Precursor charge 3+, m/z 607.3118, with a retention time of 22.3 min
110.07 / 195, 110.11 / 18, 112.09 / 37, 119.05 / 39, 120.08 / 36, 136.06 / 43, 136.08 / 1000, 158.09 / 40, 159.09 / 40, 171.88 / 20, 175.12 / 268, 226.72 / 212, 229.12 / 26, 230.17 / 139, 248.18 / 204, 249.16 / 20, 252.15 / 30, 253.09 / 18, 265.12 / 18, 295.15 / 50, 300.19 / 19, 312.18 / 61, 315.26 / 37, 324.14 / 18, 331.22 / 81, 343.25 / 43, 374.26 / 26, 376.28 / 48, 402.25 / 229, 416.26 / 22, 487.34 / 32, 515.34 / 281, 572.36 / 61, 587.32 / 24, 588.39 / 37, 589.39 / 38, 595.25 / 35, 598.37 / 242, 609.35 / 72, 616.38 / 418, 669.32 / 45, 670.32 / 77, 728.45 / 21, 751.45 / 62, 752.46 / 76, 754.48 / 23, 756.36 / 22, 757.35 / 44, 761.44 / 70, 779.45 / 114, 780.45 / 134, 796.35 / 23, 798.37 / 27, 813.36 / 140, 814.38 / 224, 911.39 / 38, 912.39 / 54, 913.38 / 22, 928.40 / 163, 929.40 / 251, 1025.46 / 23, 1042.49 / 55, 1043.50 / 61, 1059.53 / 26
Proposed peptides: {"[TMT6plex]-TALTYIDGSGNWHR": "99%"}
Molecular formula: C78[13C]4H123N22[15N]O24
Mass error: -4.4 ppm
Explained intensity: 63%
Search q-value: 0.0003
Measured neutral mass: 1818.914 Da
Fragment assignments:
136.08,Y immonium
616.38,b4
515.34,b3
175.12,y1
598.37,b4-H2O
402.25,b2
110.07,H immonium
928.40,y8
813.36,y7
230.17,cleaved tag
779.45,b5
331.22,b1
761.44,b5-H2O
751.45,a5
312.18,y2
295.15,y2-NH3
669.32,y5
159.09,W immonium
158.09,y1-NH3
588.39,a4
112.09,R-NH3 immonium
487.34,a3
229.12,internal ID
374.26,a2
756.36,y6
324.14,internal WH
265.12,internal TY

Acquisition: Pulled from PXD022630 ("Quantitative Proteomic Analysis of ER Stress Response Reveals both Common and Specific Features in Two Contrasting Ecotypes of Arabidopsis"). The sample under study is from Arabidopsis thaliana. Recorded for this sample: material: whole seedlings. Proteolytic enzyme: trypsin. The mass spectrometer used was Q Exactive, with HCD as the fragmentation method.